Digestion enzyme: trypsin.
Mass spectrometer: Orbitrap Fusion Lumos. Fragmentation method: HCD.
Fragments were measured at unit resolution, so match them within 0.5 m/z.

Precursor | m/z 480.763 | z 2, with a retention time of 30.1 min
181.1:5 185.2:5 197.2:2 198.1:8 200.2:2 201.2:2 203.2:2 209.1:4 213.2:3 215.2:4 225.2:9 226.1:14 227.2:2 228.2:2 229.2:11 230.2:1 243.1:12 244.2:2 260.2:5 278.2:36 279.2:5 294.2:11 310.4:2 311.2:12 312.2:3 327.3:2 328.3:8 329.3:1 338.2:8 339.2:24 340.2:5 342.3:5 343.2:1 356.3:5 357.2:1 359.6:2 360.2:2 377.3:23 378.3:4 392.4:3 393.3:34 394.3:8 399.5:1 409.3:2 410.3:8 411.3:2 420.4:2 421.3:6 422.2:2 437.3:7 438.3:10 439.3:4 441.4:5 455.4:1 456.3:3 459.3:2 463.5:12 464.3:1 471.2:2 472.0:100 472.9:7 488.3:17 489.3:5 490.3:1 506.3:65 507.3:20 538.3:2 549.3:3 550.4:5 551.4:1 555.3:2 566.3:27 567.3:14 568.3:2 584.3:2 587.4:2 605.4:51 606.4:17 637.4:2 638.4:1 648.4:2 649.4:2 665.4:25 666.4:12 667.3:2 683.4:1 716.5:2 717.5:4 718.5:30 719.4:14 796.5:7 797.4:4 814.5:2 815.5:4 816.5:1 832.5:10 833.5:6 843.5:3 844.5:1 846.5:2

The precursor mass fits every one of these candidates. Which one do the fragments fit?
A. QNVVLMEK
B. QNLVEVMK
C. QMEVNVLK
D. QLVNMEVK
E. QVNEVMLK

It is B, QNLVEVMK.

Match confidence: confident, 99%
Interpreted peaks:
  215.2 a2+
  225.2 b2-H2O+
  226.1 b2-NH3+
  243.1 b2+
  260.2 y2-H2O+
  278.2 y2+
  294.2 y5-H2O++
  328.3 a3+
  338.2 b3-H2O+
  339.2 b3-NH3+
  356.3 b3+
  357.2 b3+ M+1
  377.3 y3+
  378.3 y3+ M+1
  437.3 b4-H2O+
  438.3 b4-NH3+
  472.0 parent-H2O++
  488.3 y4-H2O+
  506.3 y4+
  507.3 y4+ M+1
  566.3 b5-H2O+
  605.4 y5+
  606.4 y5+ M+1
  665.4 b6-H2O+
  718.5 y6+
  719.4 y6+ M+1
  796.5 b7-H2O+
  815.5 y7-NH3+
  816.5 y7-NH3+ M+1
  832.5 y7+
  833.5 y7+ M+1